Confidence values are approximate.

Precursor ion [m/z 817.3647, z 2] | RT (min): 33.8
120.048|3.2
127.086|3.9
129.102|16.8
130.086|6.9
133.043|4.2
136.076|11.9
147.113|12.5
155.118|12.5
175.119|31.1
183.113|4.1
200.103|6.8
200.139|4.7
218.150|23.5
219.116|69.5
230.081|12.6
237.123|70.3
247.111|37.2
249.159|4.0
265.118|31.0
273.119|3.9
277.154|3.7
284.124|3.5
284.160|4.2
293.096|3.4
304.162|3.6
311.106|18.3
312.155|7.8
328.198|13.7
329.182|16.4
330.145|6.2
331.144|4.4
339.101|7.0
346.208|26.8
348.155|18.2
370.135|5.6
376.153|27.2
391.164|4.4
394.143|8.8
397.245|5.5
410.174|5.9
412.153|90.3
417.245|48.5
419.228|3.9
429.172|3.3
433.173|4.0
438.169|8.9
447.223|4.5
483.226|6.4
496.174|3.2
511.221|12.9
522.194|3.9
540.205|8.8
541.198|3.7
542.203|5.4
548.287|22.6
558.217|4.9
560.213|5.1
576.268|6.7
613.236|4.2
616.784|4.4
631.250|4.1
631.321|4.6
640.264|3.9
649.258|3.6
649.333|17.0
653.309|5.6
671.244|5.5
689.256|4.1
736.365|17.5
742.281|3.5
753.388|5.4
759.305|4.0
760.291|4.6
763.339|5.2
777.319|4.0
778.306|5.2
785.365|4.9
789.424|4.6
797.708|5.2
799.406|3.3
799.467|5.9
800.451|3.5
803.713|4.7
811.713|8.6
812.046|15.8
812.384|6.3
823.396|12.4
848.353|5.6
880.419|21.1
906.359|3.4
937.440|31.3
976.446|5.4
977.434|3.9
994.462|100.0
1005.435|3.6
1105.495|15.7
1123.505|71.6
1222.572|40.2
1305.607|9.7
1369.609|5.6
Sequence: TYM[+15.9949]VEGGGSSTMAQAK (99%)
Modifications: oxidation on M3; Chemical formula: C66H108N18O26S2; Theoretical neutral mass: 1632.7124 Da; Precursor error: +1.5 ppm; Explained intensity: 71%; Protein: Uroporphyrinogen decarboxylase (UROD, P06132); Residues the ladder does not order: T1-Y2
Assignments: 129.102 [y_1-H2O], 130.086 [y_1-NH3], 136.076 [immonium Y], 147.113 [y_1], 200.103 [internal AQ], 200.139 [y_2-H2O], 218.150 [y_2], 237.123 [a_2], 247.111 [b_2-H2O], 265.118 [b_2], 311.106 [internal YM[+15.9949]], 328.198 [y_3-H2O], 329.182 [y_3-NH3], 331.144 [internal MAQ], 346.208 [y_3], 348.155 [b_3-CH4SO], 376.153 [internal M[+15.9949]VE], 391.164 [internal STMA], 394.143 [b_3-H2O], 410.174 [internal YM[+15.9949]V], 412.153 [b_3], 417.245 [y_4], 433.173 [internal M[+15.9949]VEG], 447.223 [b_4-CH4SO], 483.226 [a_4], 511.221 [b_4], 548.287 [y_5], 576.268 [b_5-CH4SO], 631.321 [y_6-H2O], 640.264 [b_5], 649.333 [y_6], 736.365 [y_7], 785.365 [precursor-CH4SO++], 823.396 [y_8], 880.419 [y_9], 937.440 [y_10], 976.446 [y_11-H2O], 977.434 [y_11-NH3], 994.462 [y_11], 1105.495 [y_12-H2O], 1123.505 [y_12], 1222.572 [y_13], 1305.607 [y_14-CH4SO], 1369.609 [y_14]

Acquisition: Organism of origin: Homo sapiens. Sample conditions: clinical group: histologically normal; time: fetal; material: liver; extract: basic reversed-phase peptide fractionation; method: basic reversed-phase fractionation, LTQ Orbitrap Elite; fraction: 17. Spectra were acquired by HCD fragmentation.